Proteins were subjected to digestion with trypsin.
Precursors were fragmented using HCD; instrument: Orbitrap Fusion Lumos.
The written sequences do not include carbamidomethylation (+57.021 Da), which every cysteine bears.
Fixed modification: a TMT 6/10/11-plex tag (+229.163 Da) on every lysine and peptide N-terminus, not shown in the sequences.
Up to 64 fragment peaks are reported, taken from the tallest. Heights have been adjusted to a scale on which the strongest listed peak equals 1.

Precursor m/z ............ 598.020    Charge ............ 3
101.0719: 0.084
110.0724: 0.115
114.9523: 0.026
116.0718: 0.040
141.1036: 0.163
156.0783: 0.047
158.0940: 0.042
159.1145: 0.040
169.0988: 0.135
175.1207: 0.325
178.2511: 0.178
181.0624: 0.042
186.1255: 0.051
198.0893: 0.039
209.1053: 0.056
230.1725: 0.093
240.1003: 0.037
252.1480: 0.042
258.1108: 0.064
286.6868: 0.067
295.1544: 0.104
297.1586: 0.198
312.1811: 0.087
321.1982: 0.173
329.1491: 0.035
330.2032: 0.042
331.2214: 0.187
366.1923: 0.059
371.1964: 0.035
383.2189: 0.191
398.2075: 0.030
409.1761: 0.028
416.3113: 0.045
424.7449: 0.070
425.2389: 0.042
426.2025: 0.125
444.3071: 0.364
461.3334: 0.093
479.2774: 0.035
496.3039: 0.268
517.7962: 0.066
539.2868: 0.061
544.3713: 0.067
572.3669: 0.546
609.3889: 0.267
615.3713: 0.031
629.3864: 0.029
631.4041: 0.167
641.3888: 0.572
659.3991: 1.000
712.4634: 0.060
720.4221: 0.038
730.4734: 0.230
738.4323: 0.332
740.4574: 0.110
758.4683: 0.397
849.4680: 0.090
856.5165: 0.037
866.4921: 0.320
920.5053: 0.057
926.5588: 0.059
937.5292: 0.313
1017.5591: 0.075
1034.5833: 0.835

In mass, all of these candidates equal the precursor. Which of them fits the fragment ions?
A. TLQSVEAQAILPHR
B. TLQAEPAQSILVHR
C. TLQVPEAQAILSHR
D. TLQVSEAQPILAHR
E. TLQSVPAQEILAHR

E, which is TLQSVPAQEILAHR.

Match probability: 99%
Interpreted peaks:
- b4, 659.3991
- y9, 1034.5833
- b4-H2O, 641.3888
- b3, 572.3669
- b5, 758.4683
- b2, 444.3071
- y6, 738.4323
- y1, 175.1207
- y7, 866.4921
- y8, 937.5292
- y4, 496.3039
- y5, 609.3889
- a5, 730.4734
- PAQ internal, 297.1586
- y3, 383.2189
- b1, 331.2214
- a4, 631.4041
- PA-CO internal, 141.1036
- PA internal, 169.0988
- PAQE internal, 426.2025
- imm(H), 110.0724
- b5-H2O, 740.4574
- y2-NH3, 295.1544
- intact tag, 230.1725
- y7-NH3, 849.4680
- y2, 312.1811
- imm(Q), 101.0719
- y9-NH3, 1017.5591
- y7-H2O^2+, 424.7449
- a3, 544.3713
- y9^2+, 517.7962
- QE internal, 258.1108
- PAQEI internal, 539.2868
- y3-NH3, 366.1923
- b7, 926.5588
- y8-NH3, 920.5053
- AH internal, 209.1053
- a2, 416.3113
- y1-NH3, 158.0940
- y7-NH3^2+, 425.2389
- y6-H2O, 720.4221
- QE-H2O internal, 240.1003
- QEI internal, 371.1964
- AQE internal, 329.1491
- y4-NH3, 479.2774